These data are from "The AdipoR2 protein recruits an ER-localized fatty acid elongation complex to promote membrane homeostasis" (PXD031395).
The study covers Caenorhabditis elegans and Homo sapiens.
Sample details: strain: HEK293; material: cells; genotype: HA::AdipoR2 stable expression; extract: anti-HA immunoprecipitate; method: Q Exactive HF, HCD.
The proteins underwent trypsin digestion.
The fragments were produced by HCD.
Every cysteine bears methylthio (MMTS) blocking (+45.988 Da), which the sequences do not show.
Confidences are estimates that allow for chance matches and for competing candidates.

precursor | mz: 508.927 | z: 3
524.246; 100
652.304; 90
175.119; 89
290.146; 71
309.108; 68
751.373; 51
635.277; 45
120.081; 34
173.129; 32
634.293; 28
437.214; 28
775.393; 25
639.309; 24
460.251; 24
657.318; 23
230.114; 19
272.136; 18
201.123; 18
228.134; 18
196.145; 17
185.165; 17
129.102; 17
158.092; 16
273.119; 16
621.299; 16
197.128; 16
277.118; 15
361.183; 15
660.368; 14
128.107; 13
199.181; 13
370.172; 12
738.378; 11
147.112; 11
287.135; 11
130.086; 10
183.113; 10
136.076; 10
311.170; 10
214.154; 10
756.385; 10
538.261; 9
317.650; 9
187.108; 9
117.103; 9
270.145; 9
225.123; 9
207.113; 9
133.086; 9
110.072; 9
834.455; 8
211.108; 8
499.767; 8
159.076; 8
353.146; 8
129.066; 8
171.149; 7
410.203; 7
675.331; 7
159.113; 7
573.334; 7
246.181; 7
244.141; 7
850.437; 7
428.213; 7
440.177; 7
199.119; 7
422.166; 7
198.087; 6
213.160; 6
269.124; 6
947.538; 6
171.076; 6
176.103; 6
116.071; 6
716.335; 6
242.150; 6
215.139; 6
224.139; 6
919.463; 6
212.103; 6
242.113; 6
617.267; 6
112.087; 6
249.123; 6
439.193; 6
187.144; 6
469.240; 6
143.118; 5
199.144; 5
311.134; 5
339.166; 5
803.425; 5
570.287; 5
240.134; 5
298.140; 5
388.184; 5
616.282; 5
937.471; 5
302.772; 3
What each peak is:
175.119: y1 +R
290.146: y2 +N[Deamidated]
437.214: y3 +F
524.246: y4 +S
652.304: y5 +Q
751.373: y6 +V
850.437: y7 +V
937.471: y8 +S
469.240: y8²⁺
570.287: y10²⁺ +TT
201.123: b2 +VT
675.331: b7
158.092: y1-NH3
272.136: y2-H2O
273.119: y2-NH3
634.293: y5-H2O
635.277: y5-NH3
317.650: y5-H2O²⁺
919.463: y8-H2O
183.113: b2-H2O
311.170: b3-H2O
657.318: b7-H2O
756.385: b8-H2O
173.129: a2
159.076: int GT
159.113: int SV-CO
171.149: int VV-CO
187.108: int SV
199.144: int VV
212.103: int TQ-H2O
228.134: int VQ
230.114: int TQ
269.124: int TQG-H2O
287.135: int TQG
388.184: int TQGT
112.087: imm(R-NH3)
120.081: imm(F)
Peptide matches:
* VTQGTTSVVQSFN[Deamidated]R - probable, 90%
Mods: deamidation on N13; Calculated mass: 1523.7580 Da; Bond coverage: 10 of 13; Observed mass: 1523.759 Da; Order taken from the database: V1-T2, Q3-G4